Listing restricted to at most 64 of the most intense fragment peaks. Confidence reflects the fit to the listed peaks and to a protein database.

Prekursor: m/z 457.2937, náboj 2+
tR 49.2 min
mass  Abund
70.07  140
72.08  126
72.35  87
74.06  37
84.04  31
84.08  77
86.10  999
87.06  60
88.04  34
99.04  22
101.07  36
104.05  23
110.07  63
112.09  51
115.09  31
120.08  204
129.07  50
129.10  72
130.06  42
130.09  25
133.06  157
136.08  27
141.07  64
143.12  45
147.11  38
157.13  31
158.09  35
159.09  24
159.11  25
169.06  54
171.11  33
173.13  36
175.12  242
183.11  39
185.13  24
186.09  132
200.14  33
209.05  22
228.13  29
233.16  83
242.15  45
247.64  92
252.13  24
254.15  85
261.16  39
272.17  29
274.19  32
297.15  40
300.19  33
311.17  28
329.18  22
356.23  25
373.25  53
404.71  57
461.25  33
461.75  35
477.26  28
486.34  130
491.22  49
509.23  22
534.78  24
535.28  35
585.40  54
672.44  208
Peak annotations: 175.12 -> y1, 274.19 -> y2, 373.25 -> y3, 486.34 -> y4, 585.40 -> y5, 672.44 -> y6, 129.07 -> b2, 242.15 -> b3, 329.18 -> b4, 158.09 -> y1-NH3, 356.23 -> y3-NH3, 311.17 -> b4-H2O, 101.07 -> a2, 143.12 -> internal GL-CO, 171.11 -> internal GL, 300.19 -> internal LSV, 72.08 -> Imm-V, 86.10 -> Imm-L/I, 112.09 -> Imm-R-NH3
Sequence: AGLSVLVVR (99%)
Formula: C41H76N12O11
Calculated mass: 912.5757 Da
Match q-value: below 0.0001
Protein match: Putative Universal stress protein (NITMOv2_3935, A0A0K2GH84)
Taxon: Nitrospira moscoviensis
Observed mass: 912.573 Da

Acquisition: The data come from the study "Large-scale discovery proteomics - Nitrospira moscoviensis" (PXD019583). Species of origin: Nitrospira moscoviensis. Experimental condition: run type: fraction series; strain: M-1; genome: NZ_CP011801.1; material: cells; medium: NOB mineral salts medium with nitrite; setting: membrane bioreactor, steady state; extract: soluble protein fraction, high pH reversed-phase fractionated; fraction: high pH fraction 6. Proteins were cut into peptides with trypsin. Instrument = Q Exactive.